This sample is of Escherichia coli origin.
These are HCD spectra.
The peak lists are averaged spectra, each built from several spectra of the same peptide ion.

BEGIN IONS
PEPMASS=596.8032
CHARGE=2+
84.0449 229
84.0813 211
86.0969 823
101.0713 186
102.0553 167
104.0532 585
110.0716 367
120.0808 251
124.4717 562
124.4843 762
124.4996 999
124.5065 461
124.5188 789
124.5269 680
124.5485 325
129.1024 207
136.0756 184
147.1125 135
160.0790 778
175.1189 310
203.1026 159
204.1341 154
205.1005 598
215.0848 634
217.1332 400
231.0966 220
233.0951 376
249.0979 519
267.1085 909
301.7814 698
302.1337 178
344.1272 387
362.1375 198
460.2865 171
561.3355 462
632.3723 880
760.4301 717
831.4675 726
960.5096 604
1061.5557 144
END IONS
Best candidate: MTEAQATTLAR [almost certain, 99%]
Formula: C48H85N15O18S
Protein: Protease 3 (ptrA, P05458)
Labelled peaks:
immonium E-H2O: 84.0449
immonium L/I: 86.0969
immonium Q: 101.0713
immonium E: 102.0553
immonium M: 104.0532
y1: 175.1189
internal TT: 203.1026
a2: 205.1005
b2-H2O: 215.0848
internal TE: 231.0966
b2: 233.0951
internal TEA: 302.1337
b3-H2O: 344.1272
b3: 362.1375
y4: 460.2865
y5: 561.3355
y6: 632.3723
y7: 760.4301
y8: 831.4675
y9: 960.5096
y10: 1061.5557